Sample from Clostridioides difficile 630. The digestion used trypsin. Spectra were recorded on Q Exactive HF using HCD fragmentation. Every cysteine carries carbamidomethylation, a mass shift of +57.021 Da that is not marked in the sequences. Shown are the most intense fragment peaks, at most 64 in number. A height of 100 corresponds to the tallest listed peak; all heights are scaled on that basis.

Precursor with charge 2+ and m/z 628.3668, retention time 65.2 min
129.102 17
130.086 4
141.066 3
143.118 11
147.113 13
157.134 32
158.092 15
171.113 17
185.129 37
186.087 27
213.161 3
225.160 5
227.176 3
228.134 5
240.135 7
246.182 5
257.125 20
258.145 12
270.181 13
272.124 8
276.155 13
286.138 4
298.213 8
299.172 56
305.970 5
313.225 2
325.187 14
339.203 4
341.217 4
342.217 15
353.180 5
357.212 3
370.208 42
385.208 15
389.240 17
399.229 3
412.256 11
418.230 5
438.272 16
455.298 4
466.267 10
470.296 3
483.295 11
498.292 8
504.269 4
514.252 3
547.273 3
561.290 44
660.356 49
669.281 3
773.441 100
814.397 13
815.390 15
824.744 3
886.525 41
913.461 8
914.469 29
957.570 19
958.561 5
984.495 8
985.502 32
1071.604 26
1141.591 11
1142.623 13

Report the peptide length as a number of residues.
Residue count: 12.

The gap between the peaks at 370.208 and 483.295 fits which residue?
The residue matching the gap of 113.087 is leucine or isoleucine (L/I), residue mass 113.084.

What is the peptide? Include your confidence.
IANAILVGDIEK
Probability correct: 0.99
Not ruled out: -

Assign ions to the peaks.
* 147.113 = y1
* 276.155 = y2
* 389.240 = y3
* 504.269 = y4
* 561.290 = y5
* 660.356 = y6
* 773.441 = y7
* 886.525 = y8
* 957.570 = y9
* 1071.604 = y10
* 185.129 = b2
* 299.172 = b3
* 370.208 = b4
* 483.295 = b5
* 129.102 = y1-18
* 130.086 = y1-17
* 258.145 = y2-18
* 353.180 = b4-17
* 466.267 = b5-17
* 157.134 = a2
* 342.217 = a4
* 455.298 = a5
* 158.092 = AN-28 internal
* 186.087 = AN internal
* 213.161 = LV internal
* 227.176 = IL internal
* 257.125 = ANA internal
* 270.181 = LVG internal
* 272.124 = VGD internal
* 286.138 = GDI internal
* 298.213 = AIL internal
* 385.208 = LVGD internal
* 412.256 = NAIL internal

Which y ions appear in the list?
y1, y2, y3, y4, y5, y6, y7, y8, y9 and y10.

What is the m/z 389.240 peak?
The peak at m/z 389.240 is assigned to y3, which represents the last 3 residues (IEK), charge 1+.

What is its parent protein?
Phosphate butyryltransferase (ptb, Q18CK4), residues 41 to 52.

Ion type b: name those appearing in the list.
b2, b3, b4 and b5.